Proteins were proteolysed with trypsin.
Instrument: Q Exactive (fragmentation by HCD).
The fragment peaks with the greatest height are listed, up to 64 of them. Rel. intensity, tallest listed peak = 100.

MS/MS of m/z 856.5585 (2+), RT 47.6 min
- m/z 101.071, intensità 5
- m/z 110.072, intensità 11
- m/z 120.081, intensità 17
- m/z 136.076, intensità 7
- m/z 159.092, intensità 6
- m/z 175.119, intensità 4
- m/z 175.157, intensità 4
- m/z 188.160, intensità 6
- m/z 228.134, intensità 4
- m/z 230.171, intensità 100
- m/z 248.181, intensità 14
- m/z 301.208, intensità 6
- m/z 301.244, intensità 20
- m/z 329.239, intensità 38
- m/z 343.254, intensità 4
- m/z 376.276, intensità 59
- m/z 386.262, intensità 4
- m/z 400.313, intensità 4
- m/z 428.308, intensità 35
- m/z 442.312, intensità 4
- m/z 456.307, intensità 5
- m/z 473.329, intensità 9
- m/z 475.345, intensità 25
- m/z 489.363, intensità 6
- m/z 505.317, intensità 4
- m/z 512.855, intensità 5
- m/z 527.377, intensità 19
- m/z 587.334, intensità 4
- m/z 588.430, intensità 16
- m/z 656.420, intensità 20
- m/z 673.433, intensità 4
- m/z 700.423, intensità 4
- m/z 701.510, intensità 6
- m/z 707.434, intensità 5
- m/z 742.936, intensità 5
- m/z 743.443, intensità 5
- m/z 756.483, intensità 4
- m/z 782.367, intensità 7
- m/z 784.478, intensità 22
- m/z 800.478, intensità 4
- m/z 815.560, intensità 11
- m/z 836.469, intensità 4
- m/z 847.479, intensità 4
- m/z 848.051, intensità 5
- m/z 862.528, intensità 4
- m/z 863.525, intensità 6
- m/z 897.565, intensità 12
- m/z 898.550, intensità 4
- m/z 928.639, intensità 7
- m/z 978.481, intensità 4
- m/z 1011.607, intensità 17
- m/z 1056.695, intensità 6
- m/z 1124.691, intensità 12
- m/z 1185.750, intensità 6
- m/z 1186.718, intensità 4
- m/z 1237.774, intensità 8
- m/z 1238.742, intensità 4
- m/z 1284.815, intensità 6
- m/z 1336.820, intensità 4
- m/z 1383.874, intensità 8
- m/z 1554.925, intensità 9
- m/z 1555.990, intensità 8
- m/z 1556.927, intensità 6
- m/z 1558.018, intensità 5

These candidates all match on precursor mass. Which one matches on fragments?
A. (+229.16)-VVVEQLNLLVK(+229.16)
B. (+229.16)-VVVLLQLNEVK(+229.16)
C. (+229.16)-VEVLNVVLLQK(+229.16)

(+229.16)-VVVEQLNLLVK(+229.16), choice A. Count of matched b and y ions: 19 for A, 10 for B and 6 for C.

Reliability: 0.99
Interpreted peaks:
y1	376.28
y2	475.35
y3	588.43
y4	701.51
y5	815.56
y6	928.64
y7	1056.70
y8	1185.75
y9	1284.82
y10	1383.87
b1	329.24
b2	428.31
b3	527.38
b4	656.42
b5	784.48
b6	897.57
b7	1011.61
b8	1124.69
b9	1237.77
y6-NH3^2	456.31
a1	301.24
a2	400.31
a5	756.48
parent-NH3^2	848.05
int. LN	228.13
imm Q	101.07
intact tag	230.17